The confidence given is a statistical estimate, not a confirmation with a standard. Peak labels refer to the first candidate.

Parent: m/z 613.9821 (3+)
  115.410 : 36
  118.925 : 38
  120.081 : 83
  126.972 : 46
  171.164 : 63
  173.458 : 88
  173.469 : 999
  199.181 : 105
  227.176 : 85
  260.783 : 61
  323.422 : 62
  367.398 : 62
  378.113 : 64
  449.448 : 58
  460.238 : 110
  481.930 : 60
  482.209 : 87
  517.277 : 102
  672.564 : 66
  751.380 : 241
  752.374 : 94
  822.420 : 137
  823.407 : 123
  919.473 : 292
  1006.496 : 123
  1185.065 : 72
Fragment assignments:
120.081 immonium F
199.181 a2
227.176 b2
460.238 y8^2
517.277 y4
751.380 y6
822.420 y7
919.473 y8
1006.496 y9
Peptide: LIC[+58.0055]FSLVSPASFENVR (prob. 90%)
PTMs: carboxymethylation on C3
Monoisotopic mass: 1838.9237 Da
Share of listed intensity explained: 38%
Cleavages seen: 6 of 15
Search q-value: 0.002
Neutral mass: 1838.924 Da
Termini: one end was not made by the enzyme

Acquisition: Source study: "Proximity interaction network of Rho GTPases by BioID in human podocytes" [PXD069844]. Sample: Homo sapiens. Sample details: material: immortalized podocytes, streptavidin pulldown; treatment: BioID bait Rac1; genotype: wild type. The protease here was trypsin. Analysis was carried out on Orbitrap Fusion.